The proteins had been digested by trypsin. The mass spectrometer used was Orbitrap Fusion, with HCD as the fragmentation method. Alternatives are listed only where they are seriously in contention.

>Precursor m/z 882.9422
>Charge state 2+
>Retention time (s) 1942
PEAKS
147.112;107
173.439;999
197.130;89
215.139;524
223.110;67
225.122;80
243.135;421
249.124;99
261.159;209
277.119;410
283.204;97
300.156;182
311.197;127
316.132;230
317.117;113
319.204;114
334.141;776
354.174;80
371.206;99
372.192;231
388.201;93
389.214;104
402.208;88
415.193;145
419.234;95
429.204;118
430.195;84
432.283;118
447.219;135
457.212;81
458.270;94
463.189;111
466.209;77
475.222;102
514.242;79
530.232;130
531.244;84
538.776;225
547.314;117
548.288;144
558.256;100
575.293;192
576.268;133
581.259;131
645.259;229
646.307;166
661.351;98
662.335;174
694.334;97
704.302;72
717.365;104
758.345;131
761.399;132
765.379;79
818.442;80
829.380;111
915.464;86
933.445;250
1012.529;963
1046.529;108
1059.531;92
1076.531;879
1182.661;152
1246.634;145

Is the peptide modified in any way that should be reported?
Yes, the peptide is modified: oxidation on M9.

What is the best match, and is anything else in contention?
EIFEGLPAM(+15.99)VDDIATK, probability 99%

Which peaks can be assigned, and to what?
147.112 → y1+
215.139 → a2+
225.122 → b2-H2O+
243.135 → b2+
300.156 → int EGL
316.132 → int PAM(+15.99)
334.141 → int FEG
372.192 → b3-H2O+
432.283 → y4+
530.232 → int PAM(+15.99)VD
538.776 → y10++
547.314 → y5+
558.256 → b5-H2O+
576.268 → b5+
645.259 → int PAM(+15.99)VDD
662.335 → y6+
761.399 → y7+
1012.529 → y10-CH4SO+
1076.531 → y10+
1246.634 → y12+

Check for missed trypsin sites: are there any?
None were missed.

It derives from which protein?
FAD dependent oxidoreductase (fixC, D5REM2), residues 376 to 391.